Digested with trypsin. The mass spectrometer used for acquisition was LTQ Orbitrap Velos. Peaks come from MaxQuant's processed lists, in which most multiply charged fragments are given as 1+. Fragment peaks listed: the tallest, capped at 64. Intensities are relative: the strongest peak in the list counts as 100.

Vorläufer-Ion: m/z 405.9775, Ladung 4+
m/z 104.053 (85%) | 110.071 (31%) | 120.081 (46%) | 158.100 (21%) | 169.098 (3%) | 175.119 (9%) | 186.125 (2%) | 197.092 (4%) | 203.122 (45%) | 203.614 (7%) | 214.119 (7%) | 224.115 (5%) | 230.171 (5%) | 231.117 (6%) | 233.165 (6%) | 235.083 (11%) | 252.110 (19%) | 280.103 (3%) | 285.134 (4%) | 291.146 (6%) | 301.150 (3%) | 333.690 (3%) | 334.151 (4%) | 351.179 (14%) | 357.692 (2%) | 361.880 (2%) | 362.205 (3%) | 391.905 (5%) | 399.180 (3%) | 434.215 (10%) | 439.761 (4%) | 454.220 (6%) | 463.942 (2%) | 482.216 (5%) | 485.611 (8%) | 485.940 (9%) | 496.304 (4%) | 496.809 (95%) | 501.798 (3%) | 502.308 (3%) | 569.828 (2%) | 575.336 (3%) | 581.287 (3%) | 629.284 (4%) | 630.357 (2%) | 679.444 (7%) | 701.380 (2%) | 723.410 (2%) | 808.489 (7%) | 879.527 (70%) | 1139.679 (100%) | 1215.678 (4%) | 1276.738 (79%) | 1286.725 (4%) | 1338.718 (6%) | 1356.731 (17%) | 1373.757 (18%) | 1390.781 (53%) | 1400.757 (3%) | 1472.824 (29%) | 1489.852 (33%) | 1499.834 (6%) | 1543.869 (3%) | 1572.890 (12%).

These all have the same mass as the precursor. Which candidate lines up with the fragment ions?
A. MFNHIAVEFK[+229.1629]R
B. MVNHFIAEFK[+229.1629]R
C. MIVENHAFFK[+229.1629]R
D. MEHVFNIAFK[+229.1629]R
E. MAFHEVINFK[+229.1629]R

MVNHFIAEFK[+229.1629]R, listed as B. How many b and y ions does each candidate match? 4 for A, 12 for B, 3 for C, 3 for D and 3 for E.

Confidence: 0.99
Fragment ions:
immonium M: 104.053
immonium H: 110.071
immonium F: 120.081
y1: 175.119
internal VN-CO: 186.125
a2: 203.122
internal VN: 214.119
internal NH-CO: 224.115
intact tag: 230.171
b2: 231.117
internal NH: 252.110
internal HF: 285.134
internal VNH: 351.179
internal NHF: 399.180
a4: 454.220
b4: 482.216
y6++: 496.809
b5: 629.284
y8-NH3++: 630.357
y3: 679.444
y4: 808.489
y5: 879.527
y7: 1139.679
y8: 1276.738
y9-NH3: 1373.757
y9: 1390.781
y10-NH3: 1472.824
y10: 1489.852